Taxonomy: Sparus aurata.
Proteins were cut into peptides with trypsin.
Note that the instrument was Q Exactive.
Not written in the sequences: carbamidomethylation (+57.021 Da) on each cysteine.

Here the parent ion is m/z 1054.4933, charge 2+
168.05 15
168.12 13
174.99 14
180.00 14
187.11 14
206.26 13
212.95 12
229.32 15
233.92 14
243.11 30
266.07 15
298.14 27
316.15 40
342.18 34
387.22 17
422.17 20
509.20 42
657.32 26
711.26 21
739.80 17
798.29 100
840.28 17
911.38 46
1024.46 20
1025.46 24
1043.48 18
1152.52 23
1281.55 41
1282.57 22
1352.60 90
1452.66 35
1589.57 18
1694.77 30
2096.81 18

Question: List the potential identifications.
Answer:
* VTDVNQVAEQLLSSDSCDK	99%

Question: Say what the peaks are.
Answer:
* 243.11 = internal NQ
* 298.14 = b3-H2O+
* 316.15 = b3+
* 342.18 = internal VNQ
* 422.17 = y3+
* 509.20 = y4+
* 657.32 = b6+
* 711.26 = y6+
* 798.29 = y7+
* 911.38 = y8+
* 1024.46 = y9+
* 1025.46 = y9+ iso1
* 1152.52 = y10+
* 1281.55 = y11+
* 1352.60 = y12+

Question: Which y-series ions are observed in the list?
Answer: y3, y4, y6, y7, y8, y9, y10, y11 and y12.

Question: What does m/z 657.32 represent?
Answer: m/z 657.32, ion b6+, the first 6 residues (VTDVNQ), charge 1+.

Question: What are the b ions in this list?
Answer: b3 and b6.

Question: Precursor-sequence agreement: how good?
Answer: Calculation gives m/z 1054.4942, hence an error of -0.9 ppm.